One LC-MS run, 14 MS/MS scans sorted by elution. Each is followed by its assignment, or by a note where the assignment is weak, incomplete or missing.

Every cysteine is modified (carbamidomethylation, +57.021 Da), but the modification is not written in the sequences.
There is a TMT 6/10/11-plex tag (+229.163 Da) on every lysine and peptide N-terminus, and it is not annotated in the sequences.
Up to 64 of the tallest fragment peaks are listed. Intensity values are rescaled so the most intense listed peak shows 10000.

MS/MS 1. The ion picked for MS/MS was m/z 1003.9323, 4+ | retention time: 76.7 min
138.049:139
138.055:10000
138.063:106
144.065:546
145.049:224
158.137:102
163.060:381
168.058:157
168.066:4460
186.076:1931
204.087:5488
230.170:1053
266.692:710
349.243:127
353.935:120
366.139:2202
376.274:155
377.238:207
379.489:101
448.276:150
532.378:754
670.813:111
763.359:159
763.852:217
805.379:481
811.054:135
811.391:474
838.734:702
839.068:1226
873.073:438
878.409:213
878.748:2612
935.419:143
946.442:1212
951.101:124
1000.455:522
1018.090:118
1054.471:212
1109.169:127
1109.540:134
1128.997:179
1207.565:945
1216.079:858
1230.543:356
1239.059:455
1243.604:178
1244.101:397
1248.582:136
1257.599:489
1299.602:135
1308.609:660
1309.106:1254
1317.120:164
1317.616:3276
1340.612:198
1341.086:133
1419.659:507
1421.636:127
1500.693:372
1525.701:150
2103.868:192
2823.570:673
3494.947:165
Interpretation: FAN(+1581.56)NTEGQCGTCTNDRK
Match confidence: highly likely, 90%
Modified residues: an N-glycan of composition HexNAc3Hex6 on N3
Calculated mass: 4011.6972 Da
Precursor mass error: +0.7 ppm
Measured neutral mass: 4011.700 Da
Residues whose order the peaks leave open: T5-E6, G7-Q8, C9-G10, T11-D15
Assigned peaks:
138.055  oxonium HexNAc fragment
204.087  oxonium HexNAc
168.066  oxonium HexNAc-2H2O
1317.616  Y1²⁺
878.748  Y1³⁺
366.139  oxonium HexHexNAc
186.076  oxonium HexNAc-H2O
946.442  b7-NH3
230.170  cleaved tag
1216.079  Y0²⁺
532.378  y2
266.692  y2²⁺
1308.609  b10
144.065  oxonium HexNAc fragment
1000.455  Y3³⁺
878.409  y13²⁺
1054.471  Y4³⁺
377.238  b1
1340.612  y9
763.359  y11²⁺
376.274  y1
1525.701  y11
448.276  b2
935.419  y14²⁺
811.054  Y0³⁺
349.243  a1
670.813  y9²⁺

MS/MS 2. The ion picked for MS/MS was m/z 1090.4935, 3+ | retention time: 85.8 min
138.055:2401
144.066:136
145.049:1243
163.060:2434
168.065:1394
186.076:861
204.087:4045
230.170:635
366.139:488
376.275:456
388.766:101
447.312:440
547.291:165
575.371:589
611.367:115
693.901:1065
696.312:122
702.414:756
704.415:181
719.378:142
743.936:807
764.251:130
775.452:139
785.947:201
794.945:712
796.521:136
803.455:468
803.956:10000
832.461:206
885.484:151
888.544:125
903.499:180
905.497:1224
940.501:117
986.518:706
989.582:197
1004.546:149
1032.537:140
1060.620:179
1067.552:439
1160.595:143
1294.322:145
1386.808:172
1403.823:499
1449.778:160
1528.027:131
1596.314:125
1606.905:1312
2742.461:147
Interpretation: N(+1864.63)ATLAEQAK selected as M+1
Match confidence: highly likely, 90%
Modified residues: an N-glycan of composition HexNAc2Hex9 on N1
Calculated mass: 3267.4527 Da
Measured neutral mass: 3268.459 Da (M+1 peak)
Residues whose order the peaks leave open: T3-L4
Assigned peaks:
803.956  Y1²⁺
204.087  oxonium HexNAc
138.055  oxonium HexNAc fragment
168.065  oxonium HexNAc-2H2O
1606.905  Y1
905.497  Y2²⁺
186.076  oxonium HexNAc-H2O
702.414  Y0²⁺
986.518  Y3²⁺
230.170  cleaved tag
575.371  y3
1403.823  Y0
366.139  oxonium HexHexNAc
376.275  y1
447.312  y2
1067.552  Y4²⁺
989.582  y7
704.415  y4
1060.620  y8
775.452  y5
144.066  oxonium HexNAc fragment
940.501  b7-NH3
611.367  b4-H2O

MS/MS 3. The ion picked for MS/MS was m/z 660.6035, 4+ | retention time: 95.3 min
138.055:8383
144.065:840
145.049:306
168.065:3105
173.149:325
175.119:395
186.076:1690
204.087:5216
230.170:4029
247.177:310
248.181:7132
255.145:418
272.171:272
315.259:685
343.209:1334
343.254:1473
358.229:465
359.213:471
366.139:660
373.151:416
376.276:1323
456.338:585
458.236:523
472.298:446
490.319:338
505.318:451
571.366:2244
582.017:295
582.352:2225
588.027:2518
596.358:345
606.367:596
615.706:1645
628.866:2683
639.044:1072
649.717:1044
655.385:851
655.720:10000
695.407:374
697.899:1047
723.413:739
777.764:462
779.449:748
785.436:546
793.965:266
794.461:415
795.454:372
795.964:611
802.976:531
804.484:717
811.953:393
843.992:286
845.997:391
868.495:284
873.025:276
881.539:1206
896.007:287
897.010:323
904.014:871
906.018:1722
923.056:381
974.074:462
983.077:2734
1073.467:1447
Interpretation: LIDNNKTEK plus an N-glycan near 876 Da; its composition is open, taking the precursor as the M+1 isotope peak
Match confidence: highly likely, 90%
Measured neutral mass: 2638.385 Da
Assigned peaks:
655.720  Y1³⁺
138.055  oxonium HexNAc fragment
204.087  oxonium HexNAc
230.170  cleaved tag
168.065  oxonium HexNAc-2H2O
983.077  Y1²⁺
588.027  Y0³⁺
571.366  b3
186.076  oxonium HexNAc-H2O
343.254  b1
376.276  y1
881.539  Y0²⁺
144.065  oxonium HexNAc fragment
723.413  Y2³⁺
315.259  a1
366.139  oxonium HexHexNAc
606.367  y3
456.338  b2
505.318  y2
596.358  y6²⁺

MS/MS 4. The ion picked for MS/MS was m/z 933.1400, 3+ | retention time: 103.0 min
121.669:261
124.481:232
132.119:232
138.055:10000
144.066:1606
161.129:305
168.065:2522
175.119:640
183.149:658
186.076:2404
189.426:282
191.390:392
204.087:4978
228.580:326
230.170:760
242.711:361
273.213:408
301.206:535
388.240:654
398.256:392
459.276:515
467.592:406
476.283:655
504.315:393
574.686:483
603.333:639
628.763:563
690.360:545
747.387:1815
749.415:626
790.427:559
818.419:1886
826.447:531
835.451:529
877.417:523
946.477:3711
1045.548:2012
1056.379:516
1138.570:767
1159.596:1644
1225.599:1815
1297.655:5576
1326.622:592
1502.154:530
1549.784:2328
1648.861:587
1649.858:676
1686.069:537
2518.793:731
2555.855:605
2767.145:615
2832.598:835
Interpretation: ASASGSGAQVGGPISSGSSASSVTVTR plus O-linked sugar of composition HexNAc1 (+203.079 Da), site not determined
Match confidence: highly likely, 90%
Measured neutral mass: 2796.398 Da
Assigned peaks:
138.055  oxonium HexNAc fragment
1297.655  Y0²⁺
204.087  oxonium HexNAc
946.477  b9
168.065  oxonium HexNAc-2H2O
186.076  oxonium HexNAc-H2O
1549.784  y17
1045.548  b10
818.419  b8
747.387  b7
1225.599  y13
1159.596  b12
144.066  oxonium HexNAc fragment
1138.570  y12
230.170  cleaved tag
1649.858  y18 isotope
476.283  y4
388.240  b2
175.119  y1
603.333  b5
749.415  y7
1648.861  y18
790.427  a8
690.360  b6
301.206  b1
459.276  b3
273.213  a1

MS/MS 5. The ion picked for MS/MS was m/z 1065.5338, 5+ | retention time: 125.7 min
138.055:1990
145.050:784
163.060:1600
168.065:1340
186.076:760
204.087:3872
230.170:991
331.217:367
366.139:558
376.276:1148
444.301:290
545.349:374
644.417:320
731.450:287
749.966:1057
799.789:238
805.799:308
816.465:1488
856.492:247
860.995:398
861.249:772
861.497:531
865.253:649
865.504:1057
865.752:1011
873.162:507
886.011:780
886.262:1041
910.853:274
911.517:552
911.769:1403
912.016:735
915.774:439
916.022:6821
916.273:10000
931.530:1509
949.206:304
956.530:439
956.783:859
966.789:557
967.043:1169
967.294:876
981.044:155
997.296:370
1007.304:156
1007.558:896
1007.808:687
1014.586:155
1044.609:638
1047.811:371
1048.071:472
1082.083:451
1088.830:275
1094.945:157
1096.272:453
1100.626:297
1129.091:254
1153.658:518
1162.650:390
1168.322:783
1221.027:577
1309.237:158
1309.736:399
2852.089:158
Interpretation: TITVSAELPKPSISSN(+1864.63)NSKPVEDK selected as M+1
Match confidence: highly likely, 90%
Modified residues: an N-glycan of composition HexNAc2Hex9 on N16
Calculated mass: 5321.6193 Da
Measured neutral mass: 5322.633 Da (M+1 peak)
Residues whose order the peaks leave open: A6-E7, P9-K10, P11-K19, P20-D23
Assigned peaks:
916.273  Y1⁴⁺ isotope
916.022  Y1⁴⁺
204.087  oxonium HexNAc
138.055  oxonium HexNAc fragment
931.530  b7
816.465  y5
168.065  oxonium HexNAc-2H2O
967.043  Y2⁴⁺ isotope
376.276  y1
749.966  b10²⁺
865.504  Y0⁴⁺ isotope
865.752  Y0⁴⁺ 2nd isotope
230.170  cleaved tag
1007.558  Y3⁴⁺ isotope
967.294  Y2⁴⁺ 2nd isotope
186.076  oxonium HexNAc-H2O
1007.808  Y3⁴⁺ 2nd isotope
865.253  Y0⁴⁺
1044.609  b8
1221.027  Y1³⁺
366.139  oxonium HexHexNAc
966.789  Y2⁴⁺
1048.071  Y4⁴⁺ isotope
545.349  b3
1047.811  Y4⁴⁺
331.217  b1
644.417  b4
444.301  b2
731.450  b5
1007.304  Y3⁴⁺

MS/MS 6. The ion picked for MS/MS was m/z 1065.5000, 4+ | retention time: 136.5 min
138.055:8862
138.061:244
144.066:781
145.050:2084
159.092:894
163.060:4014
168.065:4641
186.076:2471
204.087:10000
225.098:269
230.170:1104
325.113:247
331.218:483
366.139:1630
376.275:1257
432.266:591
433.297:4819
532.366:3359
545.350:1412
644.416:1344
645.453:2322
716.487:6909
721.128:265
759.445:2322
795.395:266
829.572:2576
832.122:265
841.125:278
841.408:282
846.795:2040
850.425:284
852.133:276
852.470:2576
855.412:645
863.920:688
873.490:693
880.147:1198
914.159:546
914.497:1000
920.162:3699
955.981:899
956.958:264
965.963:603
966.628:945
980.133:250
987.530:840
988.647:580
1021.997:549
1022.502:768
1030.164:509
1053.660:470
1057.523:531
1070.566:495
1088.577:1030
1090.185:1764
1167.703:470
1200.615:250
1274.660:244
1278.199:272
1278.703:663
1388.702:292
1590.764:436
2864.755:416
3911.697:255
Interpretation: no confident match
Measured neutral mass: 4257.971 Da

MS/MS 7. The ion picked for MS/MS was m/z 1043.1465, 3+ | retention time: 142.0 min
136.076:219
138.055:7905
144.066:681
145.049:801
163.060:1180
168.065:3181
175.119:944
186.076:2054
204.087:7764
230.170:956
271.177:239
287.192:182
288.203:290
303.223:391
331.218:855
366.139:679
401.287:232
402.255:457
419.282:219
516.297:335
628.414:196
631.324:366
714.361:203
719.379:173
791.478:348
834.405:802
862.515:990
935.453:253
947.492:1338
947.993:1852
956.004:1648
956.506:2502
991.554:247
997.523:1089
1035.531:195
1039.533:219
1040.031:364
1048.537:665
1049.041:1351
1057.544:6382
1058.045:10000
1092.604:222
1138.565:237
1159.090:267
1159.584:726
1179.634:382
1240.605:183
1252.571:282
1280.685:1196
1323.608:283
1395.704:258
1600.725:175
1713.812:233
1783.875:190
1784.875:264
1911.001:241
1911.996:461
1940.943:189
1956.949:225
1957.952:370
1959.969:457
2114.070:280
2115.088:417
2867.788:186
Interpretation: TAN(+1216.42)DTSTEAYNLLLR
Match confidence: highly likely, 90%
Modified residues: an N-glycan of composition HexNAc2Hex5 on N3
Calculated mass: 3126.4177 Da
Precursor mass error: -0.0 ppm
Measured neutral mass: 3126.418 Da
Residues whose order the peaks leave open: N11-L12
Assigned peaks:
1058.045  Y1²⁺ isotope
138.055  oxonium HexNAc fragment
204.087  oxonium HexNAc
1057.544  Y1²⁺
168.065  oxonium HexNAc-2H2O
956.506  Y0²⁺ isotope
186.076  oxonium HexNAc-H2O
956.004  Y0²⁺
1280.685  y11
862.515  y7
230.170  cleaved tag
175.119  y1
331.218  b1
1159.584  Y2²⁺ isotope
144.066  oxonium HexNAc fragment
366.139  oxonium HexHexNAc
1911.996  Y0 isotope
402.255  b2
2115.088  Y1 isotope
303.223  a1
1179.634  y10
631.324  b4
791.478  y6
516.297  b3
288.203  y2
2114.070  Y1
1159.090  Y2²⁺
1395.704  y12
991.554  y8
1911.001  Y0
271.177  y2-NH3
401.287  y3
1092.604  y9
136.076  imm(Y)
714.361  b5-H2O
628.414  y5

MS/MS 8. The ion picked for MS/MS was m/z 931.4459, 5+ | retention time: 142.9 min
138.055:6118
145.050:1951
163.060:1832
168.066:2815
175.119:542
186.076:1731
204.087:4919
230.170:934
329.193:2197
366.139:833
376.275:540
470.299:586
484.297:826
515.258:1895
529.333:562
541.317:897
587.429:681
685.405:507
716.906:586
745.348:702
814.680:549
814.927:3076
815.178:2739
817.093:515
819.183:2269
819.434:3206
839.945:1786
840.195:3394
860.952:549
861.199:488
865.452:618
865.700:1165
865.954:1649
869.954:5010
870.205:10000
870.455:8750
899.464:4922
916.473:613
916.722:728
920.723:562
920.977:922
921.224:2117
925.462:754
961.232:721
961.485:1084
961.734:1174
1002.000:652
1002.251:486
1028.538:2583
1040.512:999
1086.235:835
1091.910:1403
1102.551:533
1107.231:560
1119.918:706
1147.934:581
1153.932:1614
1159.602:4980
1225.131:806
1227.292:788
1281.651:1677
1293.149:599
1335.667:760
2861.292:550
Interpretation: KWGHN(+1378.48)ITEFQQRFDGILTEGEGPR selected as M+1
Match confidence: highly likely, 90%
Modified residues: an N-glycan of composition HexNAc2Hex6 on N5
Calculated mass: 4651.1853 Da
Measured neutral mass: 4652.193 Da (M+1 peak)
Residues whose order the peaks leave open: W2-H4, T7-E8, F9-D14, G15-L17, T18-E19, G20-E21, G22-P23
Assigned peaks:
870.205  Y1⁴⁺ isotope
870.455  Y1⁴⁺ 2nd isotope
138.055  oxonium HexNAc fragment
869.954  Y1⁴⁺
1159.602  Y1³⁺
204.087  oxonium HexNAc
819.434  Y0⁴⁺ isotope
168.066  oxonium HexNAc-2H2O
1028.538  y10
819.183  Y0⁴⁺
329.193  y3
921.224  Y2⁴⁺ 2nd isotope
515.258  y5
186.076  oxonium HexNAc-H2O
1091.910  Y0³⁺
961.734  Y3⁴⁺ 2nd isotope
961.485  Y3⁴⁺ isotope
1040.512  y18²⁺
230.170  cleaved tag
920.977  Y2⁴⁺ isotope
541.317  b5²⁺
366.139  oxonium HexHexNAc
484.297  b4²⁺
1227.292  Y2³⁺
925.462  y16²⁺
961.232  Y3⁴⁺
745.348  y7
587.429  b1
920.723  Y2⁴⁺
175.119  y1

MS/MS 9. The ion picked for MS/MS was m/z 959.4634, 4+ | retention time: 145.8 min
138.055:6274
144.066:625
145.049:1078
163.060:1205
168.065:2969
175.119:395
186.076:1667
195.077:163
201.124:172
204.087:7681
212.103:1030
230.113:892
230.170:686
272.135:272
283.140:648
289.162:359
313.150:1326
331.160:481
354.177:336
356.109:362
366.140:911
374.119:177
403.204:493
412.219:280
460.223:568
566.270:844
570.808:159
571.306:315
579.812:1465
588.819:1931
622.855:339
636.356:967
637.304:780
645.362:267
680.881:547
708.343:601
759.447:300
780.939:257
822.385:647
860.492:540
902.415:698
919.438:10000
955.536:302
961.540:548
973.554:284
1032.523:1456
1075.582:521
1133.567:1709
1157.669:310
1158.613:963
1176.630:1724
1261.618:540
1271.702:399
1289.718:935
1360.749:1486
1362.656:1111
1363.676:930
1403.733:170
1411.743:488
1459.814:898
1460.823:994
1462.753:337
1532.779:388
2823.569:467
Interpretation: unidentified
Measured neutral mass: 3833.824 Da

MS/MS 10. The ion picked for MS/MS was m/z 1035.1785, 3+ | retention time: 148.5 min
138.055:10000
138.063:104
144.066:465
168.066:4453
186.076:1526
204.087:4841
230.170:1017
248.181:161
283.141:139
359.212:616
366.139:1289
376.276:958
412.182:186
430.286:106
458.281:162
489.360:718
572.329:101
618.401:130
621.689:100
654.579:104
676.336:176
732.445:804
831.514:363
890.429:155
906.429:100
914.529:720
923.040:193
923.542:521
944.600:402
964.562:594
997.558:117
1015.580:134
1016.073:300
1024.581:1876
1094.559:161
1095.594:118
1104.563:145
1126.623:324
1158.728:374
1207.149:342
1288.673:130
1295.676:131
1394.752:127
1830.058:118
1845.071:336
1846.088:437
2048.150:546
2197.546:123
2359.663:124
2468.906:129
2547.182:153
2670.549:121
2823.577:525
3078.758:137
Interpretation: EVN(+1257.45)DTLLVNELK selected as M+1
Match confidence: highly likely, 90%
Modified residues: an N-glycan of composition HexNAc3Hex4 on N3
Calculated mass: 3101.5155 Da
Measured neutral mass: 3102.514 Da (M+1 peak)
Residues whose order the peaks leave open: T5-L6
Assigned peaks:
138.055  oxonium HexNAc fragment
204.087  oxonium HexNAc
168.066  oxonium HexNAc-2H2O
1024.581  Y1²⁺
186.076  oxonium HexNAc-H2O
366.139  oxonium HexHexNAc
230.170  cleaved tag
376.276  y1
732.445  y4
489.360  y2
359.212  b1
2048.150  Y1
923.542  Y0²⁺ isotope
144.066  oxonium HexNAc fragment
1846.088  Y0 isotope
944.600  y6
1158.728  y8
831.514  y5
1207.149  Y3²⁺
1845.071  Y0
923.040  Y0²⁺
458.281  b2
618.401  y3
430.286  a2
572.329  b3

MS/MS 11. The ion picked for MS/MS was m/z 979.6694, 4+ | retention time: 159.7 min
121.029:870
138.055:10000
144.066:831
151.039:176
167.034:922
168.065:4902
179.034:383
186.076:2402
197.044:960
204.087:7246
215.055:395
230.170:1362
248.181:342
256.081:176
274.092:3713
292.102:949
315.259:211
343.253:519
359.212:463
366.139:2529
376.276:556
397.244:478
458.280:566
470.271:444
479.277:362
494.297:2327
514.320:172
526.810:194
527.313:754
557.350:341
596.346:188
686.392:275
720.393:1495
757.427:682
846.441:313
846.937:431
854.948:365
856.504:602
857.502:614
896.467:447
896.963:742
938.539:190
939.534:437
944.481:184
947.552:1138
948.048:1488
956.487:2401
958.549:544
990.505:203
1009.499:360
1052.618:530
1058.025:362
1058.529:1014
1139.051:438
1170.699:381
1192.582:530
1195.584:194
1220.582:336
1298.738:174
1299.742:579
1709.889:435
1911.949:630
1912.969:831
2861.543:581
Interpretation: LGN(+2204.77)WSAMPSCK selected as M+2
Match confidence: highly likely, 90%
Modified residues: an N-glycan of composition HexNAc4Hex5NeuAc2 on N3
Calculated mass: 3912.6567 Da
Measured neutral mass: 3914.648 Da (M+2 peak)
Residues whose order the peaks leave open: G2-N3, S5-M7, P8-C10
Assigned peaks:
138.055  oxonium HexNAc fragment
204.087  oxonium HexNAc
168.065  oxonium HexNAc-2H2O
274.092  oxonium NeuAc-H2O
366.139  oxonium HexHexNAc
186.076  oxonium HexNAc-H2O
956.487  Y1²⁺
720.393  y4
230.170  cleaved tag
1058.529  Y2²⁺ isotope
292.102  oxonium NeuAc
1912.969  Y1 isotope
144.066  oxonium HexNAc fragment
1911.949  Y1
376.276  y1
343.253  b1
1139.051  Y3²⁺
854.948  Y0²⁺
1058.025  Y2²⁺
1009.499  y7
315.259  a1
1195.584  y8
514.320  b3

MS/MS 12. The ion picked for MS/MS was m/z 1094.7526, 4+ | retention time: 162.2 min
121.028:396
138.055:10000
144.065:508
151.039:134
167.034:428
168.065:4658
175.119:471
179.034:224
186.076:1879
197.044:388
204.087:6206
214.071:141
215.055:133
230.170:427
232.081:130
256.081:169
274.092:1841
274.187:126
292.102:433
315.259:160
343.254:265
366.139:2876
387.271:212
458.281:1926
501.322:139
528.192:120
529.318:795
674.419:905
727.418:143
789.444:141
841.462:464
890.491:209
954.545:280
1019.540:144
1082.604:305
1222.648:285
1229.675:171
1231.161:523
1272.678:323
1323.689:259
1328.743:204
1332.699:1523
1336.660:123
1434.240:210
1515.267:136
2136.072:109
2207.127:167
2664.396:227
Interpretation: LDAPTNLQFVN(+1913.68)ETDSTVLVR selected as M+1
Match confidence: highly likely, 90%
Modified residues: an N-glycan of composition HexNAc4Hex5NeuAc1 on N11
Calculated mass: 4373.9833 Da
Measured neutral mass: 4374.981 Da (M+1 peak)
Residues whose order the peaks leave open: P4-T5, S15-V17
Assigned peaks:
138.055  oxonium HexNAc fragment
204.087  oxonium HexNAc
168.065  oxonium HexNAc-2H2O
366.139  oxonium HexHexNAc
458.281  b2
186.076  oxonium HexNAc-H2O
274.092  oxonium NeuAc-H2O
1332.699  Y1²⁺
674.419  y6
529.318  b3
1231.161  Y0²⁺
144.065  oxonium HexNAc fragment
175.119  y1
841.462  b6
292.102  oxonium NeuAc
230.170  cleaved tag
1082.604  b8
954.545  b7
343.254  b1
2664.396  Y1
387.271  y3
1434.240  Y2²⁺
890.491  y8
1328.743  b10
1229.675  b9
315.259  a1
1019.540  y9
727.418  b5
789.444  y7
501.322  a3
1515.267  Y3²⁺
274.187  y2
528.192  oxonium Hex2HexNAc

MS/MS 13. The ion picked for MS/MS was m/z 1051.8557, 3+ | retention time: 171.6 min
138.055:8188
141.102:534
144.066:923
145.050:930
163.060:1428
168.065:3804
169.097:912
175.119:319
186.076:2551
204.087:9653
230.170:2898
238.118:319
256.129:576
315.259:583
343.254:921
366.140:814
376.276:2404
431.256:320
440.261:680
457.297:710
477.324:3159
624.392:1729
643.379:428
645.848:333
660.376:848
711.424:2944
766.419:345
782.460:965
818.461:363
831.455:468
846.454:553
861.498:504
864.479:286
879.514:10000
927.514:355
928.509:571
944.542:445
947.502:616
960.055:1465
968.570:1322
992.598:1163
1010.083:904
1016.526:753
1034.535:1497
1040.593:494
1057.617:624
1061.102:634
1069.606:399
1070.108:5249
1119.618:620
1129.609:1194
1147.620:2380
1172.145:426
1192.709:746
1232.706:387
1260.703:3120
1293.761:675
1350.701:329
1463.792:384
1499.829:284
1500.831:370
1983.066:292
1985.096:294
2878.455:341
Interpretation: LN(+1216.42)WTSLLPASFTK selected as M+1
Match confidence: highly likely, 90%
Modified residues: an N-glycan of composition HexNAc2Hex5 on N2
Calculated mass: 3151.5464 Da
Measured neutral mass: 3152.545 Da (M+1 peak)
Residues whose order the peaks leave open: none
Assigned peaks:
879.514  y6
204.087  oxonium HexNAc
138.055  oxonium HexNAc fragment
1070.108  Y1²⁺
168.065  oxonium HexNAc-2H2O
477.324  y2
711.424  y4
230.170  cleaved tag
186.076  oxonium HexNAc-H2O
376.276  y1
624.392  y3
968.570  Y0²⁺
992.598  y7
782.460  y5
144.066  oxonium HexNAc fragment
343.254  b1
169.097  internal-PA
366.140  oxonium HexHexNAc
1192.709  y9
457.297  b2
440.261  y6²⁺
1293.761  y10
1057.617  b7
315.259  a1
256.129  internal-PAS
928.509  b6-NH3 isotope
141.102  internal-PA-CO
861.498  y6-H2O
1040.593  b7-NH3
831.455  b5
944.542  b6
643.379  b3
927.514  b6-NH3
431.256  y6-H2O²⁺
238.118  internal-PAS-H2O

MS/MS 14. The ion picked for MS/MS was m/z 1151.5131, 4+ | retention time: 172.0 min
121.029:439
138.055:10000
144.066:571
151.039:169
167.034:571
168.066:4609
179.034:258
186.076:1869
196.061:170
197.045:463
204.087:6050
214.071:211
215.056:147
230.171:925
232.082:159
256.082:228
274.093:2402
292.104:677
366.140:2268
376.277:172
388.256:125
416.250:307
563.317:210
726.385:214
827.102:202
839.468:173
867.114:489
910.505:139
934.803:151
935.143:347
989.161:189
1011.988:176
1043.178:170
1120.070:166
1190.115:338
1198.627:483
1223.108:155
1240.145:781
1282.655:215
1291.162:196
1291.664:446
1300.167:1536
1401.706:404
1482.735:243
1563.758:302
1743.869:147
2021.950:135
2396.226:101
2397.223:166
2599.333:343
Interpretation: WFYIASAFRNEEYN(+2204.77)K selected as M+2
Match confidence: highly likely, 90%
Modified residues: an N-glycan of composition HexNAc4Hex5NeuAc2 on N14
Calculated mass: 4600.0091 Da
Measured neutral mass: 4602.023 Da (M+2 peak)
Residues whose order the peaks leave open: S6-E12, Y13-N14
Assigned peaks:
138.055  oxonium HexNAc fragment
204.087  oxonium HexNAc
168.066  oxonium HexNAc-2H2O
274.093  oxonium NeuAc-H2O
366.140  oxonium HexHexNAc
186.076  oxonium HexNAc-H2O
1300.167  Y1²⁺
230.171  cleaved tag
292.104  oxonium NeuAc
144.066  oxonium HexNAc fragment
867.114  Y1³⁺
1198.627  Y0²⁺
1401.706  Y2²⁺
935.143  Y2³⁺ isotope
2599.333  Y1
416.250  b1
1563.758  Y4²⁺
1482.735  Y3²⁺
726.385  b3
563.317  b2
839.468  b4
376.277  y1
2397.223  Y0 isotope
934.803  Y2³⁺
1743.869  b12
910.505  b5
388.256  a1
2396.226  Y0

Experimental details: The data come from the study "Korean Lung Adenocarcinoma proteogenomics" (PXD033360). The biological source of the sample is Homo sapiens. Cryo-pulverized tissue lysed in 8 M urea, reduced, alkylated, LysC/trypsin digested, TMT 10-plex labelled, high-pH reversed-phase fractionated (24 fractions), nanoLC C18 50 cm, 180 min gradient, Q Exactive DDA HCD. Sample conditions: material: lung tissue; clinical group: never-smoker lung adenocarcinoma without EGFR or ALK alteration; extract: tryptic peptides, high-pH reversed-phase fraction, global proteome; fraction: 5. Protein cleavage by trypsin. The measurements used Q Exactive as the mass spectrometer and HCD for fragmentation.